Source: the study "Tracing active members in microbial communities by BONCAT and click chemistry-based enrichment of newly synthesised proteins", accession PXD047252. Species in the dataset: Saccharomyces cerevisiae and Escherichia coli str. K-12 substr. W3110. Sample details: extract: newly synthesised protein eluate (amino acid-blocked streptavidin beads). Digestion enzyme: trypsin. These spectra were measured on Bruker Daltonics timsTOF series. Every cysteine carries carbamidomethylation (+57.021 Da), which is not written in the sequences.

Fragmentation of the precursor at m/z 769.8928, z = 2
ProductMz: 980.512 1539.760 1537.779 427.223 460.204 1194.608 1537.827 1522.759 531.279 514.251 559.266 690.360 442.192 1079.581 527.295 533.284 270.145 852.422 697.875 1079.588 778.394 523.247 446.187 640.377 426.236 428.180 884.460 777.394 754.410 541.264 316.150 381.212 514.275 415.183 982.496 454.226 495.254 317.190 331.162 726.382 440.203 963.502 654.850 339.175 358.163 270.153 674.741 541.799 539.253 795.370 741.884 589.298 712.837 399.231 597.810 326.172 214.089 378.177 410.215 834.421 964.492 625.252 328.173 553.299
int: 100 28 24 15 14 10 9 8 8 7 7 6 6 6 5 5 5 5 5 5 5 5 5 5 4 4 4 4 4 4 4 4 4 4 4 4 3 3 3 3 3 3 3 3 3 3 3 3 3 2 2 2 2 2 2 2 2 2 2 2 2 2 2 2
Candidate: GSSLDVPENIVHSGK (confident)
Modified residues: none | Chemical formula: C65H107N19O24 | Error: -1.7 ppm | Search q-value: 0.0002 | Precursor neutral mass: 1537.771 Da | Residues whose order the peaks leave open: G1-S2, S3-L4, P7-E8, V11-K15
Peak annotations:
- 527.30: y5
- 640.38: y6
- 754.41: y7
- 980.51: y9
- 1079.58: y10
- 1194.61: y11
- 597.81: y11²⁺
- 697.88: y13²⁺
- 460.20: b5
- 559.27: b6
- 410.22: y4-H2O
- 963.50: y9-NH3
- 589.30: y11-NH3²⁺
- 442.19: b5-H2O
- 541.26: b6-H2O
- 531.28: a6
- 316.15: internal-SLD
- 326.17: internal-VPE
- 454.23: internal-PENI
- 553.30: internal-PENIV
- 690.36: internal-PENIVH